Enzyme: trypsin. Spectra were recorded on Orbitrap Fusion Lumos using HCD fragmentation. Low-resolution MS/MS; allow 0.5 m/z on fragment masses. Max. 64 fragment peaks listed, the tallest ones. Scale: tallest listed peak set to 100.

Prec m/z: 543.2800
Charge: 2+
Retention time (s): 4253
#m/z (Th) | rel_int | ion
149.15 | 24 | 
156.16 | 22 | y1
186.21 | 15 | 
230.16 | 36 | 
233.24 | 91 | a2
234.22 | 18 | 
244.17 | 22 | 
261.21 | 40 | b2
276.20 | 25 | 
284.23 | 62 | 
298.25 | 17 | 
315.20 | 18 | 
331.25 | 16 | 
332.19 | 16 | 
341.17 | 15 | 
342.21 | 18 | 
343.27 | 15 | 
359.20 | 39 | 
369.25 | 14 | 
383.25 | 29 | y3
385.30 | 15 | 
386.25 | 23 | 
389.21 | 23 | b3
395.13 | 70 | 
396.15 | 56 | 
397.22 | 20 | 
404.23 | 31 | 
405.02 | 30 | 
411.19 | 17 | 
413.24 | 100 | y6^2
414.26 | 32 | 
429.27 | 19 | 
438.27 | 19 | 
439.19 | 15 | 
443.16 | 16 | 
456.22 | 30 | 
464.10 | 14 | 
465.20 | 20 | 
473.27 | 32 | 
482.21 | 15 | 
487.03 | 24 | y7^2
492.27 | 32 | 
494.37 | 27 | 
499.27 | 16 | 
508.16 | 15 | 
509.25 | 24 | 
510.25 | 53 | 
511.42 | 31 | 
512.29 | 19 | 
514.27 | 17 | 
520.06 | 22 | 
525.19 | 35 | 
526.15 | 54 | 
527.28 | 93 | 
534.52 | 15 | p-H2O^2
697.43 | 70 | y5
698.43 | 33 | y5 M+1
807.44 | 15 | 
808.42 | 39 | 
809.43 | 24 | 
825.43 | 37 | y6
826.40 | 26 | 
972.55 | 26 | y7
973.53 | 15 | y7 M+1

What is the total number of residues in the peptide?
Length: 8 residues.

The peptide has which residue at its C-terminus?
That is histidine (H).

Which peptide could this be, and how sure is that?
IFQWQNIH, probability 99%

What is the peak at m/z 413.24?
The annotation at m/z 413.24 is y6^2, which stands for the last 6 residues (QWQNIH), charge 2+.